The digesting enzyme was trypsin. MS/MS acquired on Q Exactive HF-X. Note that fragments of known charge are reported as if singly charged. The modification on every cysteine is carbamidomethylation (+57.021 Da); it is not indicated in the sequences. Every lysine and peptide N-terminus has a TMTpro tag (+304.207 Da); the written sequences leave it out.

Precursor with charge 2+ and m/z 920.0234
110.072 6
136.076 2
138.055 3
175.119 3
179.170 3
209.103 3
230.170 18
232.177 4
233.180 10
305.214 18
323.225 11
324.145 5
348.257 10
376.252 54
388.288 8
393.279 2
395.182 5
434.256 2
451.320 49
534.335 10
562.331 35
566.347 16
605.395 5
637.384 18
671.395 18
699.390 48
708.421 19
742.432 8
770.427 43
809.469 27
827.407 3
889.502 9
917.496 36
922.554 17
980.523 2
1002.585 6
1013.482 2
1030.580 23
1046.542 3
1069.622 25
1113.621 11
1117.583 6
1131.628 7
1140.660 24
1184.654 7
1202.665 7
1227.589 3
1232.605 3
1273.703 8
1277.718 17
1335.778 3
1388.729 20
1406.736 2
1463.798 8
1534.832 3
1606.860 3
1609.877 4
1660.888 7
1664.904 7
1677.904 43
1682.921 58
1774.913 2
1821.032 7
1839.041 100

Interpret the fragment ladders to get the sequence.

In neutral form, the 2+ precursor at m/z 920.0234 has a mass of 1838.032 Da.

Take water plus a proton (19.018) as the start and read the y series from the C-terminus:
y1 451.320: +432.302 = K(+304.21)
y2 566.347: +115.027 = D
y3 637.384: +71.037 = A
y4 708.421: +71.037 = A
y5 809.469: +101.048 = T
y6 922.554: +113.085 = L/I
y7 1069.622: +147.068 = F
y8 1140.660: +71.038 = A
y9 1277.718: +137.058 = H
y10 1463.798: +186.080 = W
The last y ion falls 375.24 short of MH+, which corresponds to A with the terminal +304.21

b series, read from the N-terminus, starting from a proton (1.007):
b1 376.252: +375.245 = A with the terminal +304.21
b2 562.331: +186.079 = W
b3 699.390: +137.059 = H
b4 770.427: +71.037 = A
b5 917.496: +147.069 = F
b6 1030.580: +113.084 = L/I
b7 1131.628: +101.048 = T
b8 1202.665: +71.037 = A
b9 1273.703: +71.038 = A
b10 1388.729: +115.026 = D
The last b ion falls 432.30 short of MH+ minus water, which corresponds to K(+304.21)

The match is AWHAFLTAADK (calculated mass 1838.034 Da). Telling L from I takes more than these masses.

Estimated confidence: confident
What each peak is: {"110.07": "Imm-H", "209.10": "internal-HA", "305.21": "whole tag", "324.15": "internal-WH", "348.26": "a1", "376.25": "b1", "395.18": "internal-WHA", "451.32": "y1", "534.34": "a2", "562.33": "b2", "566.35": "y2", "637.38": "y3", "671.40": "a3", "699.39": "b3", "708.42": "y4", "742.43": "a4", "770.43": "b4", "809.47": "y5", "889.50": "a5", "917.50": "b5", "922.55": "y6", "1002.59": "a6", "1030.58": "b6", "1069.62": "y7", "1113.62": "b7-H2O", "1131.63": "b7", "1140.66": "y8", "1184.65": "b8-H2O", "1202.67": "b8", "1273.70": "b9", "1277.72": "y9", "1388.73": "b10", "1463.80": "y10", "1839.04": "parent"}